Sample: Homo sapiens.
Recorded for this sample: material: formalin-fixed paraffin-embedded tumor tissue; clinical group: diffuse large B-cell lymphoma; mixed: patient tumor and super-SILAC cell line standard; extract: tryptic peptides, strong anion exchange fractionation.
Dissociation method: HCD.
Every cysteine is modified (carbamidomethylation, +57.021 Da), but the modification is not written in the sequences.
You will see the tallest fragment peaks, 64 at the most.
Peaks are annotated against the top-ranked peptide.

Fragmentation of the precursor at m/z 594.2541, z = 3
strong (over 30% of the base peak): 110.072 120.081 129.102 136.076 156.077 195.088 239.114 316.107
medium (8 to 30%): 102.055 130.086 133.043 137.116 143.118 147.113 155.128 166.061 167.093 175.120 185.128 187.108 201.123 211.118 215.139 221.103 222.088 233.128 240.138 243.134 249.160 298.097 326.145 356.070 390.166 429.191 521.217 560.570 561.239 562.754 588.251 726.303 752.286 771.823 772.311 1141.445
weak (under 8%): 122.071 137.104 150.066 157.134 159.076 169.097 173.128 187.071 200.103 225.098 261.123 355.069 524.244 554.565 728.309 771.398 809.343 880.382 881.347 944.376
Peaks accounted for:
- y1, 156.077
- y2, 316.107
- y3, 429.191
- y5, 752.286
- y8, 1141.445
- y11^2+, 728.309
- y12^2+, 771.823
- y13^3+, 560.570
- b2, 239.114
- b3, 326.145
- y2-18, 298.097
- b2-18, 221.103
- a2, 211.118
- prec-18^3+, 588.251
- internal GE-28, 159.076
- internal GE, 187.071
- internal HS, 225.098
- internal PY-28, 233.128
- internal PY, 261.123
- internal PYE, 390.166
- Imm-E, 102.055
- Imm-H, 110.072
- Imm-C(cam), 133.043
- Imm-Y, 136.076
Candidate: THSGEKPYECYICH
Confidence in the match: 0.99
Formula: C76H109N21O25S2 | Calculated monoisotopic mass: 1779.7345 Da | Error: +3.4 ppm | Share of listed intensity explained: 51% | Cleavages seen: 8 of 13 | Source protein: Transcriptional repressor CTCF (CTCF, P49711) | Protein positions: 400-413 | Organism: Homo sapiens | Neutral mass: 1779.740 Da | Stretches of unproven order: G4-K6, P7-E9, C10-Y11